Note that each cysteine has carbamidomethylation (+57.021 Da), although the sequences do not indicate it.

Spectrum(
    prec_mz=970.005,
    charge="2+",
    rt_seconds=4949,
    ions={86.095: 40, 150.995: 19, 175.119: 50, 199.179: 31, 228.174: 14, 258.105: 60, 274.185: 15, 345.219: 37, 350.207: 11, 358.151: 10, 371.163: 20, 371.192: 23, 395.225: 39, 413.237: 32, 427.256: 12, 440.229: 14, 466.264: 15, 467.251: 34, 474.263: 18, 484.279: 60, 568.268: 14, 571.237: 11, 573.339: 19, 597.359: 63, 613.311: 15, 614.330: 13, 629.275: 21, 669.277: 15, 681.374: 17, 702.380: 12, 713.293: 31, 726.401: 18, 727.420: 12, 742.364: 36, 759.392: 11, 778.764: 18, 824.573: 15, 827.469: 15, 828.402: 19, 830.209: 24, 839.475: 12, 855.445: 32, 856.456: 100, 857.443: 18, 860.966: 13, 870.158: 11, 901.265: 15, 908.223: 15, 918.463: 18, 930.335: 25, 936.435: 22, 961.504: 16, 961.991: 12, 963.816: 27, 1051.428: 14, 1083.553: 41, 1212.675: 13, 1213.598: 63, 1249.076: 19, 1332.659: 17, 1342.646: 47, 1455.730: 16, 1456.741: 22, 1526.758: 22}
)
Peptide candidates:
1) LLGEAIEEIDPGEVEAVR (confidence 99%)
PTMs: none
Formula: C84H139N21O31
Theoretical neutral mass: 1937.9946 Da
Bond coverage: 14 of 17
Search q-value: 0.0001
Protein: Phosphonate ABC transporter permease (phnD2, I3R6I4)
Position in protein: 161-178
Stretches of unproven order: L1-G3, I9-D10
Matched peaks: [(86.095, "Imm-L/I"), (175.119, "y1"), (199.179, "a2"), (258.105, "GEA internal"), (274.185, "y2"), (345.219, "y3"), (371.192, "LGEA internal"), (395.225, "b4-H2O"), (413.237, "b4"), (466.264, "b5-H2O"), (474.263, "y4"), (484.279, "b5"), (573.339, "y5"), (597.359, "b6"), (702.380, "y6"), (726.401, "b7"), (742.364, "y7-NH3"), (759.392, "y7"), (828.402, "y15^2"), (855.445, "b8"), (856.456, "y8"), (961.504, "prec-NH3^2"), (1083.553, "b10"), (1213.598, "y11"), (1342.646, "y12"), (1455.730, "y13"), (1456.741, "y13 13C"), (1526.758, "y14")]

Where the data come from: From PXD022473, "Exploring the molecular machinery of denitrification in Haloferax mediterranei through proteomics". The biological source of the sample is Haloferax mediterranei ATCC 33500. Recorded for this sample: strain: R-4 (ATCC 33500); material: membrane fraction (detergent micelles); genotype: wild type; treatment: anaerobic with 50 mM nitrate (denitrifying); time: 6 days anaerobic incubation; medium: 20% salt water with 0.5% yeast extract; extract: Triton X-100 solubilised membrane proteins; method: reversed-phase peptide LC, positive ESI QTOF, Auto MS/MS. Digestion: trypsin. The experiment used CID for fragmentation.